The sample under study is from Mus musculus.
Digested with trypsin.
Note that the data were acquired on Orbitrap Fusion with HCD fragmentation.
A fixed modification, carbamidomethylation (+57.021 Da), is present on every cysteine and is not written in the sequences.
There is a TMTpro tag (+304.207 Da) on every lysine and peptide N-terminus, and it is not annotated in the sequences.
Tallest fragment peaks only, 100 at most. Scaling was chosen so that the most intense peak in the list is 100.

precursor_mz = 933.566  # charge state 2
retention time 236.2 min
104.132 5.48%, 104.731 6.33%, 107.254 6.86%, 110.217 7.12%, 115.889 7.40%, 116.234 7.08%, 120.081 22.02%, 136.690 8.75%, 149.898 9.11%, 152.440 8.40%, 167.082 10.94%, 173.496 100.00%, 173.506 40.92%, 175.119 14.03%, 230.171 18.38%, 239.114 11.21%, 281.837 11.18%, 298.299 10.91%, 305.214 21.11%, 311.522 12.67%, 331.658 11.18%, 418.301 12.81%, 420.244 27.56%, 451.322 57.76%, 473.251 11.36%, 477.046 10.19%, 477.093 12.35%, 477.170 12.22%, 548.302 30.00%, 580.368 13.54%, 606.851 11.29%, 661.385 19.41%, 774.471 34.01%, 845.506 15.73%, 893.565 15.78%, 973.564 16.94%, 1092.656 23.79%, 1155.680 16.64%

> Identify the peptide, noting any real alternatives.
DQLIAQSLLEK
Confidence: confident

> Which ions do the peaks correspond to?
305.21 = intact tag; 420.24 = b1; 451.32 = y1; 548.30 = b2; 580.37 = y2; 661.39 = b3; 774.47 = b4; 845.51 = b5; 893.57 = y5; 973.56 = b6; 1092.66 = y7; 1155.68 = b8-H2O

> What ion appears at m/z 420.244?
The peak at m/z 420.244 belongs to b1, i.e. the first residue (D), charge 1+.